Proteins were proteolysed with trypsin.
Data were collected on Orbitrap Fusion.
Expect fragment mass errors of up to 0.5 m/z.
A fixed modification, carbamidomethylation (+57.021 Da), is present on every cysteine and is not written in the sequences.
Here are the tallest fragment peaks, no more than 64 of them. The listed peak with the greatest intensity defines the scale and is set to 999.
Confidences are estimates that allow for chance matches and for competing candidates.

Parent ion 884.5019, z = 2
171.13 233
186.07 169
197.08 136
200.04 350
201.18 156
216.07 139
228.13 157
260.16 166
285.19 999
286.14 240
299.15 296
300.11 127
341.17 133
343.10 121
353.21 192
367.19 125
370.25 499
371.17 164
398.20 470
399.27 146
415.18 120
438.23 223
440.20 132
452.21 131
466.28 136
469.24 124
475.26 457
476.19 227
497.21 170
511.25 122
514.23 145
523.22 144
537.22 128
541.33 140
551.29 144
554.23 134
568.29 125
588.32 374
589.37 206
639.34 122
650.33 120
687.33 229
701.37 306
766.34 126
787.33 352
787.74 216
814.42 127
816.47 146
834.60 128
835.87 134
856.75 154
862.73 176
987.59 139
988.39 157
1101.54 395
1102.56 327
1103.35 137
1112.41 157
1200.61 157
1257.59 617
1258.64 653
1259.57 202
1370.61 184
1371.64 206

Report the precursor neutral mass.
It comes to 1766.989 Da, via (m/z − 1.00728) × 2.

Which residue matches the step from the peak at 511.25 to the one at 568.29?
Delta = 57.04; match: glycine (G) (residue mass 57.02).

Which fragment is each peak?
260.16 [y2]; 475.26 [y4]; 588.32 [y5]; 687.33 [y6]; 816.47 [y7]; 987.59 [y9]; 1101.54 [y10]; 1200.61 [y11]; 1257.59 [y12]; 1370.61 [y13]; 171.13 [b2]; 285.19 [b3]; 398.20 [b4]; 511.25 [b5]; 568.29 [b6]; 551.29 [b6-NH3]; 650.33 [b7-NH3]; 639.34 [a7]; 370.25 [y3-H2O or a4]; 399.27 [b4 isotope]; 1102.56 [y10 isotope]

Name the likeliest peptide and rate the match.
VANILGVNGNEVISQLK [near certain]

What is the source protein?
Periplasmic binding protein (Tery_3943, Q10XQ2), residues 140 to 156.